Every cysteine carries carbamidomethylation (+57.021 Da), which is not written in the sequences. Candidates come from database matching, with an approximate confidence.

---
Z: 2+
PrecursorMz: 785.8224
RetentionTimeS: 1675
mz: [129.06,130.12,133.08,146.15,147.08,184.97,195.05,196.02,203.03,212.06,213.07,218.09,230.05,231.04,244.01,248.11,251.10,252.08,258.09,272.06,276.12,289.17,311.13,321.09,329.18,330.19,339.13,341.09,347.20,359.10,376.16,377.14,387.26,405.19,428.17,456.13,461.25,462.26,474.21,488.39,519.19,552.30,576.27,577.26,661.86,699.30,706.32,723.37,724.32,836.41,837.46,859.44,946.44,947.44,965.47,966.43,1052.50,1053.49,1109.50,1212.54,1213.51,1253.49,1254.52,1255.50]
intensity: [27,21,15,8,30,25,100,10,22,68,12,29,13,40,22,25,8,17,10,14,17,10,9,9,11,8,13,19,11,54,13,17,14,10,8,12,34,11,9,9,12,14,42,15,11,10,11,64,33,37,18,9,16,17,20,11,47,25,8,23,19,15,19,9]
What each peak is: 147.08 (y1) | 218.09 (y2) | 347.20 (y3) | 461.25 (y4) | 576.27 (y5) | 723.37 (y6) | 836.41 (y7) | 965.47 (y8) | 1052.50 (y9) | 1212.54 (y10) | 231.04 (b2) | 359.10 (b3) | 519.19 (b4) | 129.06 (y1-H2O) | 329.18 (y3-H2O) | 706.32 (y6-NH3) | 947.44 (y8-H2O) | 341.09 (b3-H2O) | 203.03 (a2) | 462.26 (y4 13C) | 577.26 (y5 13C) | 724.32 (y6 13C) | 837.46 (y7 13C) | 966.43 (y8 13C) | 1053.49 (y9 13C) | 1213.51 (y10 13C)
Best candidate: DDQCSELFDNEAK
Confidence in the match: 99%
Modifications: only the fixed ones
Molecular formula: C63H95N17O28S
Monoisotopic mass: 1569.6253 Da
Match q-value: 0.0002
Neutral mass: 1569.630 Da
Order not shown by the fragments: none

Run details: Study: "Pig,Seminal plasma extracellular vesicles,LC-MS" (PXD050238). Sample organism: Sus scrofa domesticus. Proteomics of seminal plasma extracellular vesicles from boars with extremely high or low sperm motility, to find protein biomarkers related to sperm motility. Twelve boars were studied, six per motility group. Sample conditions: strain: Yorkshire; material: seminal plasma extracellular vesicles; extract: ultracentrifugation-isolated vesicles, urea lysis, FASP trypsin digest. Proteins were cut into peptides with trypsin. Spectra were recorded on Orbitrap Fusion using HCD fragmentation. Fragment tolerance: 0.5 m/z.